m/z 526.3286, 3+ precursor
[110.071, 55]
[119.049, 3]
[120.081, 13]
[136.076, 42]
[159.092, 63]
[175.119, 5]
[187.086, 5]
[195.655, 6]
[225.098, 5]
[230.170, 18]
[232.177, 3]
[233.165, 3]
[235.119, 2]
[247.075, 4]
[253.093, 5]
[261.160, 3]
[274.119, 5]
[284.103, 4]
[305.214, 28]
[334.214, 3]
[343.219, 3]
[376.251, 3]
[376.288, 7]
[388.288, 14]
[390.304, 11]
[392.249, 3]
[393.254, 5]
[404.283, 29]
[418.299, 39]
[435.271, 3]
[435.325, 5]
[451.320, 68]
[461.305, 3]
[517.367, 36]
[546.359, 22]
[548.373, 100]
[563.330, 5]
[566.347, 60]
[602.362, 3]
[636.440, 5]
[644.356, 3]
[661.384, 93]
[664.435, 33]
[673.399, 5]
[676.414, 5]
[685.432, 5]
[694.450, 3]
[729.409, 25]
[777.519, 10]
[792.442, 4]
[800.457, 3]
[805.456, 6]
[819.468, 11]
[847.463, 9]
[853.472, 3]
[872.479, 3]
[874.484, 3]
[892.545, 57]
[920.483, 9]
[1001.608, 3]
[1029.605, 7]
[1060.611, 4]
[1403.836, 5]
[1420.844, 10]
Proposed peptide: [TMTpro]-VLFLDHPK[TMTpro]
Conf.: 99%
Mods: a TMTpro tag on the N-terminus and a TMTpro tag on K8; Formula: C63[13C]14H123N13[15N]4O17; Theoretical neutral mass: 1575.9634 Da; Error: +0.4 ppm; Matched intensity: 48%; Backbone bonds with an ion: 7 of 7; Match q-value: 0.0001; Neutral mass: 1575.964 Da
Explained peaks:
110.071: imm H
120.081: imm F
225.098: int(DH-CO)
233.165: int(LF-CO)
235.119: int(HP)
253.093: int(DH)
261.160: int(LF)
305.214: intact tag
343.219: y3^2+
376.288: a1
404.283: b1
451.320: y1
517.367: b2
548.373: y2
636.440: a3
664.435: b3
685.432: y3
777.519: b4
800.457: y4
892.545: b5
1001.608: a6
1029.605: b6
1060.611: y6

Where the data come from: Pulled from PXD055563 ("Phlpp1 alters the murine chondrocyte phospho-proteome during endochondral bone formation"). The sample comes from Mus musculus. Recorded for this sample: material: chondrocytes; extract: total protein (unenriched); fraction: 07. Proteolysis: trypsin. Tandem mass spectra were obtained on Orbitrap Fusion Lumos.